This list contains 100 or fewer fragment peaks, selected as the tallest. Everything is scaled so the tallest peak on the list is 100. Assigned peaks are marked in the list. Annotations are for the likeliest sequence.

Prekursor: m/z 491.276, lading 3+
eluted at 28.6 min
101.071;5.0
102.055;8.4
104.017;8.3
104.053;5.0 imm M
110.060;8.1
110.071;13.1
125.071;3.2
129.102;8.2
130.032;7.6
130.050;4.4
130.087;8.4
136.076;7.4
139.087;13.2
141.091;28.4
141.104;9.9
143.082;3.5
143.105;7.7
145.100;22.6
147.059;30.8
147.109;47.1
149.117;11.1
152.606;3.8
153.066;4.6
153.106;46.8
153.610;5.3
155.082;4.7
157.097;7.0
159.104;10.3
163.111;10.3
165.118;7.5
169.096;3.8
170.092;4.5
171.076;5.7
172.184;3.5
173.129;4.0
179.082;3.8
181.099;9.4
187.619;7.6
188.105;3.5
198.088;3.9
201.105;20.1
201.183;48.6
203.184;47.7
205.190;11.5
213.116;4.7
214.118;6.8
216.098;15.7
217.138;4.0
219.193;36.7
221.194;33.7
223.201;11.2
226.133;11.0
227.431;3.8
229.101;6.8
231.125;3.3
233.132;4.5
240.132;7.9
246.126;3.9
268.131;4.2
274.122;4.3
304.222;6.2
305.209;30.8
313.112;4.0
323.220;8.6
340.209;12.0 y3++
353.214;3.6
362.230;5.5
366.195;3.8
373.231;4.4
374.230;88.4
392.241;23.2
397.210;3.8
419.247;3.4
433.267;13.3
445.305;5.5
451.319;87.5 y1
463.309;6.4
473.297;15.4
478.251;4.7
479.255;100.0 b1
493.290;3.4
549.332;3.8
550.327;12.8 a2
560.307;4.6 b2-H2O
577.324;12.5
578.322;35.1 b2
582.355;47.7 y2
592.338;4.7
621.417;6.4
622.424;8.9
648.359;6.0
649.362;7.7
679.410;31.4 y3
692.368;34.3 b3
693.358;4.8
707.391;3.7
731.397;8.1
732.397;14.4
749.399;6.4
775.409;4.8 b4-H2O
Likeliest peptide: [+304.2054]-C[+71.0371]VNTPMK[+304.2054], probability 90%
Modifications: an iTRAQ 8-plex tag on the N-terminus, propionamide on C1 and an iTRAQ 8-plex tag on K7
Chemical formula: C49[13C]14H110N16[15N]2O17S2
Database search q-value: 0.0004
Protein match: Transferrin-like domain-containing protein (LOC102172488, A0A452EW27)

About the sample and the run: Sample source (organism): Capra hircus. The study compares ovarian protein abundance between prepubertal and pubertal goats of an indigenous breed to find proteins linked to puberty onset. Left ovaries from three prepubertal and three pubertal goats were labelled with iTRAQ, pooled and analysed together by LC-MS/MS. Recorded for this sample: strain: Anhui white goat; material: ovary; itraq mix: prepubertal and pubertal ovaries. Digested with trypsin. The data come from Q Exactive HF.